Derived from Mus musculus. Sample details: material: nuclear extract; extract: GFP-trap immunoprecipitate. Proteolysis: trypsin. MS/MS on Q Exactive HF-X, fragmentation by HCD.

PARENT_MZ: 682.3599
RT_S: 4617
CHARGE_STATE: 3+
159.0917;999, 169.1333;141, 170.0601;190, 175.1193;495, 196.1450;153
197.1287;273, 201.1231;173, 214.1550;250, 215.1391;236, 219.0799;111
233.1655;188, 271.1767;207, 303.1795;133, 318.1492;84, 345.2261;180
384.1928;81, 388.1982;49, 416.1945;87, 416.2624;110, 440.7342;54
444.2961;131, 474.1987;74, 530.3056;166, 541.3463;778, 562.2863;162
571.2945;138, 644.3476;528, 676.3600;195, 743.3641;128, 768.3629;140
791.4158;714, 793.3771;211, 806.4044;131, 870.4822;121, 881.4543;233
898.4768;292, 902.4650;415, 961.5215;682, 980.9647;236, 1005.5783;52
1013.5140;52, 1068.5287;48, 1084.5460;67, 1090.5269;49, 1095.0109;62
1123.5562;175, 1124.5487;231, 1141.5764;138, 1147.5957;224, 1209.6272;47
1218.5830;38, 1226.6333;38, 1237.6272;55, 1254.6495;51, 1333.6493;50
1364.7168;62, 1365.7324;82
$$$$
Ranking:
  QIGNRDTLWGLFNNLQR (0.99)
Mods: none; Matched intensity: 69%; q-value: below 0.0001; Protein's organism: Mus musculus; Precursor neutral mass: 2044.058 Da
Labelled peaks:
- imm. W, 159.0917
- y1, 175.1193
- internal TL-H2O, 197.1287
- a2, 214.1550
- internal TL, 215.1391
- a3, 271.1767
- y2, 303.1795
- b7-H2O^2, 384.1928
- y3, 416.2624
- b8-H2O^2, 440.7342
- y4, 530.3056
- b10-H2O^2, 562.2863
- b10^2, 571.2945
- y5, 644.3476
- prec-H2O^3, 676.3600
- b7-NH3, 768.3629
- y6, 791.4158
- b14-H2O^2, 806.4044
- a8, 870.4822
- b8-NH3, 881.4543
- b8, 898.4768
- y15^2, 902.4650
- y8, 961.5215
- b9, 1084.5460
- b10-H2O, 1123.5562
- b10-NH3, 1124.5487
- b10, 1141.5764
- y9, 1147.5957
- b11-NH3, 1237.6272
- b11, 1254.6495
Likely interfering peptide: WMLRQETSLTSHDLFDIDPVVAR (4+), giving y3 345.2261, y4 444.2961, y5 541.3463, b11 1333.6493